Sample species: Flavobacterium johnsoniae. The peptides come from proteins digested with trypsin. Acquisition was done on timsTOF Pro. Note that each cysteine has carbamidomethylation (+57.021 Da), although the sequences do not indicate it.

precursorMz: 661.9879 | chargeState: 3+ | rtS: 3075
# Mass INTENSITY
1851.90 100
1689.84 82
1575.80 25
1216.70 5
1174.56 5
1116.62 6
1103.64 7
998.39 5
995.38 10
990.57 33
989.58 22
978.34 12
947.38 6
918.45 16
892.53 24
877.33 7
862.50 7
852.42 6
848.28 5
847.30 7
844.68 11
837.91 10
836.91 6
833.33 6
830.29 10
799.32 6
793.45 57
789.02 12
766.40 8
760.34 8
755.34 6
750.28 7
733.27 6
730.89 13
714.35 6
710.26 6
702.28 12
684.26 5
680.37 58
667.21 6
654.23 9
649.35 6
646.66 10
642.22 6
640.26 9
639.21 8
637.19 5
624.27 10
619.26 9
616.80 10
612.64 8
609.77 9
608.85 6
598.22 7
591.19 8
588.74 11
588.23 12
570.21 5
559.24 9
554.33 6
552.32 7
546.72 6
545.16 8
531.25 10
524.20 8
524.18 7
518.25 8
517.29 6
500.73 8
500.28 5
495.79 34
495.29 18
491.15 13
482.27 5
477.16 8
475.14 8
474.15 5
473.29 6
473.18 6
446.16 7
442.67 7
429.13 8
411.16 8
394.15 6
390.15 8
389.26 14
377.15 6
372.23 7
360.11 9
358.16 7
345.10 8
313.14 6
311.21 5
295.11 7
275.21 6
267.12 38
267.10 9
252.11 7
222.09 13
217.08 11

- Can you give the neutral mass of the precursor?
  Neutral mass = 3 × (m/z − 1.00728) = 1982.942 Da.

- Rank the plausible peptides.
  MYNDDELNPVLYQNKK [near certain, 99%]

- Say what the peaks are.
  275.21,y2
389.26,y3
680.37,y5
793.45,y6
892.53,y7
989.58,y8
495.29,y8++
1103.64,y9
552.32,y9++
1216.70,y10
608.85,y10++
730.89,y12++
1575.80,y13
1689.84,y14
524.18,b4
639.21,b5
995.38,b8
372.23,y3-NH3
500.28,y4-NH3
836.91,y14-NH3++
918.45,y15-NH3++
978.34,b8-NH3
267.12,a2
345.10,internal NDD
358.16,internal DEL
473.18,internal DDEL

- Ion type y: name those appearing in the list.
  y2, y3, y5, y6, y7, y8, y9, y10, y12, y13 and y14.

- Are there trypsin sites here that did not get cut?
  The sequence shows 1: after K15.

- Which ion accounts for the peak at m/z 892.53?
  At m/z 892.53 the ion is y7, which denotes the last 7 residues (VLYQNKK), charge 1+.